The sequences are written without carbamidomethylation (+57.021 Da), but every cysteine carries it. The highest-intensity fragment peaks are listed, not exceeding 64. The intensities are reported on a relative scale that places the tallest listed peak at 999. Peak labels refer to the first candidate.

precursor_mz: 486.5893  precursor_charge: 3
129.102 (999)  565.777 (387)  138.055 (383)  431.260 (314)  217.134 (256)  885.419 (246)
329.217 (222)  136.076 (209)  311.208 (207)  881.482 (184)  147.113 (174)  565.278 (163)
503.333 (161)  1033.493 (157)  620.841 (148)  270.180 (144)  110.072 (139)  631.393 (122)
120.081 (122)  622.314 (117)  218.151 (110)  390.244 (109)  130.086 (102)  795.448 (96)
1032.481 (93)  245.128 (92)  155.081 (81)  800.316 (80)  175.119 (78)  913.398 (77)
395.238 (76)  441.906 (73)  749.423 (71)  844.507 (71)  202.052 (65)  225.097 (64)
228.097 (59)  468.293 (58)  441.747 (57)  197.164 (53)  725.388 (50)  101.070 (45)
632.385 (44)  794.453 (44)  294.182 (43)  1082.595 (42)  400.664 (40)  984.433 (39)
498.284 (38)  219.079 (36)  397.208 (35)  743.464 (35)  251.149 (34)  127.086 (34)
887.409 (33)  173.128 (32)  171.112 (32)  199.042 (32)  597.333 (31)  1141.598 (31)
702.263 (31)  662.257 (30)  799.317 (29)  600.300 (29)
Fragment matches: y1 +K = 147.113, y2 +A = 218.151, y4 +HL = 468.293, y5 +E = 597.333, y6 +Q = 725.388, y7 +C = 885.419, y8 +F = 1032.481, y9++ +P = 565.278, b3 +SKL = 329.217, y1-H2O = 129.102, y1-NH3 = 130.086, b3-H2O = 311.208, int PFCQE = 662.257, int PFCQEH = 799.317, Imm-Q = 101.070, Imm-H = 110.072, Imm-F = 120.081
ID: SKLPFCQEHLAK, probability 99%
Elemental formula: C65H104N18O18S; Calculated mass: 1456.7497 Da; Bond coverage: 8 of 11; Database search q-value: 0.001; Protein match: CENP-V/GFA domain-containing protein (SMACR_06573, A0A8S8ZSD7); Residues: 119-130

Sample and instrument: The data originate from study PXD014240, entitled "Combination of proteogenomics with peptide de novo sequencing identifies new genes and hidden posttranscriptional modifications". Species of origin: Sordaria macrospora. The sample: strain: R19027 (wild type); genotype: wild type; genome: PRJNA391581; material: mycelium; time: 7 days; medium: BMM liquid medium; method: trypsin digestion, pH 8. The digesting enzyme was trypsin.